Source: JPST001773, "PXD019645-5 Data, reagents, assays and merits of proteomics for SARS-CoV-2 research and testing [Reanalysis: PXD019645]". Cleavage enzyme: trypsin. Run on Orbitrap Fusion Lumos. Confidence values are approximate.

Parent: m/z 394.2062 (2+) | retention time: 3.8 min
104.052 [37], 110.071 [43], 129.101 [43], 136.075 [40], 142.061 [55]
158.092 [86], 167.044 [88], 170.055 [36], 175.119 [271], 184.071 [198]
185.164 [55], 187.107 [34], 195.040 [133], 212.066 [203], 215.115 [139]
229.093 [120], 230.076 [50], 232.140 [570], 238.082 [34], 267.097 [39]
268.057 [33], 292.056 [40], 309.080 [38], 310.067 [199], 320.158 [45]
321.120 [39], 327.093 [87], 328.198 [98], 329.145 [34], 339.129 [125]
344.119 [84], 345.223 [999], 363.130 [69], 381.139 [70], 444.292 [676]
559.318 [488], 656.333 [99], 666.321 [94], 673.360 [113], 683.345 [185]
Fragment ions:
ion	m/z
y1	175.119
y2	232.140
y3	345.223
y4	444.292
y5	559.318
y6	673.360
b2	229.093
b3	344.119
y1-17	158.092
y2-17	215.115
y3-17	328.198
y6-17	656.333
b2-17	212.066
b3-17	327.093
internal ND	230.076
internal NDV	329.145
Best match: NNDVIGR
Match probability: 99%
PTMs: none | Elemental formula: C31H54N12O12 | Precursor error: -0.7 ppm | Explained intensity: 70% | Backbone bonds with an ion: 6 of 6 | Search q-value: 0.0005 | Observed mass: 786.398 Da | Stretches of unproven order: none